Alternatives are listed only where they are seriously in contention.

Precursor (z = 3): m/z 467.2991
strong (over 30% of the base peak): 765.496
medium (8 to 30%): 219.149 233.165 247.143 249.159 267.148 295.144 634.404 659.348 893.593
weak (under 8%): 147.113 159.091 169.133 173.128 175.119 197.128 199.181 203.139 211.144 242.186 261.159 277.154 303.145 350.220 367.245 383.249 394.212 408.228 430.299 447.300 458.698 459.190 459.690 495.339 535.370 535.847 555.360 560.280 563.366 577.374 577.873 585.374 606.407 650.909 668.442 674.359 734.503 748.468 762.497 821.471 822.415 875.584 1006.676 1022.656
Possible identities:
- VFFLKPLRPVAL - 0.99
Molecular formula: C71H114N16O13 | Intensity explained: 76% | Cleavages seen: 8 of 11 | Observed mass: 1398.875 Da | Residues whose order the peaks leave open: R8-V10, A11-L12
Fragment assignments:
203.139  y2
555.360  y5
668.442  y6
765.496  y7
383.249  y7^2+
893.593  y8
447.300  y8^2+
1006.676  y9
577.374  y10^2+
650.909  y11^2+
247.143  b2
394.212  b3
748.468  y7-NH3
219.149  a2
169.133  int(PV-CO)
197.128  int(PV)
211.144  int(PL)
233.165  int(FL-CO)
242.186  int(LK)
261.159  int(FL)
267.148  int(FF-CO)
295.144  int(FF)
367.245  int(PLR)
408.228  int(FFL)
495.339  int(KPLR)
563.366  int(PLRPV)
634.404  int(PLRPVA)

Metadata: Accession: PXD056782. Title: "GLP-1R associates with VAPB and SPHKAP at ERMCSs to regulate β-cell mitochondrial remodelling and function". The origin of the sample is Rattus norvegicus. Conditions of this sample: material: beta cell line (insulinoma cells); extract: anti-FLAG co-immunoprecipitate, on-bead tryptic digest. Enzyme: trypsin. Measured on Q Exactive (HCD).